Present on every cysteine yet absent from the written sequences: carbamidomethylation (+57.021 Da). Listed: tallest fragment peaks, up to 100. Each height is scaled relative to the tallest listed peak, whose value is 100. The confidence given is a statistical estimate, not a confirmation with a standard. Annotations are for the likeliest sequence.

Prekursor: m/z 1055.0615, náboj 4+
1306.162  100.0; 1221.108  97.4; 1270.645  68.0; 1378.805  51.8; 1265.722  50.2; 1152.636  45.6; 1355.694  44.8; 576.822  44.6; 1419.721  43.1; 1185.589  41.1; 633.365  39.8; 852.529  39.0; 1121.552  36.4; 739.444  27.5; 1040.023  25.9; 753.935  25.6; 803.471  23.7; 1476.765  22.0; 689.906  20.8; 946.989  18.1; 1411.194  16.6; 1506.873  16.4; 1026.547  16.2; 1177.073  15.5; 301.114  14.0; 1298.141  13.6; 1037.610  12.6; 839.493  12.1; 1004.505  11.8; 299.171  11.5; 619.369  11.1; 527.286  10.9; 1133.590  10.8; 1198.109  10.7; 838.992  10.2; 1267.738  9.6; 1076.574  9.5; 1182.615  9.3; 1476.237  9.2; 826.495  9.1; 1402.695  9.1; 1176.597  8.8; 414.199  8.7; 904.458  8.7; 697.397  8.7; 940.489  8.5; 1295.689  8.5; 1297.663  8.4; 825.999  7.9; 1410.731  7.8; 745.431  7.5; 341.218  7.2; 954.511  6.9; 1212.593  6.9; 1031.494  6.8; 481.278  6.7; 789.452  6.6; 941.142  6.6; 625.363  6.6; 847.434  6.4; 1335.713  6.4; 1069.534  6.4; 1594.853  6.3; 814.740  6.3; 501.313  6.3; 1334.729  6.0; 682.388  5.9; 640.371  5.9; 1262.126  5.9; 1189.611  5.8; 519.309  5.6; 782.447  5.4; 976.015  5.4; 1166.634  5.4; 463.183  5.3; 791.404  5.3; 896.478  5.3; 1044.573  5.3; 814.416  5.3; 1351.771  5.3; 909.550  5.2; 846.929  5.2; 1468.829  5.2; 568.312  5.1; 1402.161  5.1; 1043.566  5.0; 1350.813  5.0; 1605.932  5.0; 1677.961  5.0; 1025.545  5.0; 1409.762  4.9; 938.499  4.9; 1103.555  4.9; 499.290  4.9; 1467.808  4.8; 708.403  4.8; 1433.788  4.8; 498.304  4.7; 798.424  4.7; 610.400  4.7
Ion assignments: 501.313 [y4] | 846.929 [y13²⁺] | 896.478 [y14²⁺ +V] | 946.989 [y15²⁺ +T] | 1004.505 [y16²⁺ +D] | 1040.023 [y17²⁺ +A] | 1121.552 [y18²⁺ +Y] | 1185.589 [y19²⁺ +Q] | 1221.108 [y20²⁺ +A] | 814.416 [y20³⁺] | 1270.645 [y21²⁺ +V] | 847.434 [y21³⁺] | 1306.162 [y22²⁺ +A] | 1355.694 [y23²⁺ +V] | 1419.721 [y24²⁺ +Q] | 341.218 [b3 +VIQ] | 610.400 [b5 +RL] | 739.444 [b6 +E] | 852.529 [b7 +I] | 909.550 [b8 +G] | 1037.610 [b9 +Q] | 519.309 [b9²⁺] | 1152.636 [b10 +D] | 576.822 [b10²⁺] | 1265.722 [b11 +L] | 633.365 [b11²⁺] | 1378.805 [b12 +I] | 689.906 [b12²⁺] | 1506.873 [b13 +Q] | 753.935 [b13²⁺] | 1605.932 [b14 +V] | 803.471 [b14²⁺] | 838.992 [b15²⁺ +A] | 1177.073 [y19-NH3²⁺] | 1212.593 [y20-NH3²⁺] | 1262.126 [y21-NH3²⁺] | 1410.731 [y24-H2O²⁺] | 1411.194 [y24-NH3²⁺] | 568.312 [b10-NH3²⁺] | 745.431 [b13-NH3²⁺] | 1350.813 [a12] | 299.171 [internal IGQ] | 301.114 [internal GQD] | 414.199 [internal IGQD] | 839.493 [b15²⁺ 13C]
Proposed peptide: VIQRLEIGQDLIQVAVAQYADTVRPEFYFNTHPTKR at M+1
Confidence in the match: 90%
Also possible: n/a
Mods: none
Chemical formula: C191H299N53O55
Theoretical neutral mass: 4215.2229 Da
From protein: Collagen alpha-3(VI) chain (COL6A3, P12111)
Precursor neutral mass: 4216.217 Da (M+1 peak)
Residues the ladder does not order: V1-Q3, R4-L5, R24-H32, P33-R36

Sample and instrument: Species: Homo sapiens. Sample details: material: lung tissue; clinical group: lung adenocarcinoma tumor; method: nanoLC-MS/MS, Q Exactive Plus, data-dependent, label-free. The proteins underwent trypsin digestion. Fragmentation mode: HCD.